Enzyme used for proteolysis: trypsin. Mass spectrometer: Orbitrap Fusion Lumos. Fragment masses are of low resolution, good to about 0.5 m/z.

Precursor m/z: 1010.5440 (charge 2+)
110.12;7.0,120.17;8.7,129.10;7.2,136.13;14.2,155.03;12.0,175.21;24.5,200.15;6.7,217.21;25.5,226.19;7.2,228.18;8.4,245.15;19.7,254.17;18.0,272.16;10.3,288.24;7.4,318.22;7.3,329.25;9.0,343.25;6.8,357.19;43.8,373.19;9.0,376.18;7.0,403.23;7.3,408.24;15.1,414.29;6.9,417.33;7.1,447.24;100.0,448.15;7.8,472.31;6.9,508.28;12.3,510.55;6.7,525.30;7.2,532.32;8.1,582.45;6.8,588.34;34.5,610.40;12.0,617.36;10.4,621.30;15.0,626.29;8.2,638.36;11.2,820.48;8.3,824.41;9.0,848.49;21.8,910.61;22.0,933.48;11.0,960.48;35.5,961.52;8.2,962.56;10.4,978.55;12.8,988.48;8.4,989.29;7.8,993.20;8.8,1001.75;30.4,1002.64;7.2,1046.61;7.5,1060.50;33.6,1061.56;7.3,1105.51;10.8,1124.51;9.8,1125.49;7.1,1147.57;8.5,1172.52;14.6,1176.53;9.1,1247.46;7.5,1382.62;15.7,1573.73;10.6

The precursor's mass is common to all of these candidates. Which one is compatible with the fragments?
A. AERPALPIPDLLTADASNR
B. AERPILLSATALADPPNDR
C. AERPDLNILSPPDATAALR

Answer: A
For the b and y ions, the match counts are 13 for A, 3 for B and 4 for C.

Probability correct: 99%
Peaks accounted for: 175.21 = y1; 272.16 = y2-NH3; 329.25 = a3; 357.19 = b3; 376.18 = y3; 447.24 = y4; 448.15 = y4 iso1; 508.28 = b5-NH3; 525.30 = b5; 610.40 = a6; 621.30 = b6-NH3; 638.36 = b6; 820.48 = a8; 848.49 = b8; 910.61 = y17²⁺; 960.48 = y9; 961.52 = y9 iso1; 1001.75 = p-H2O²⁺; 1060.50 = b10; 1061.56 = b10 iso1; 1172.52 = y11; 1382.62 = y13; 1573.73 = b15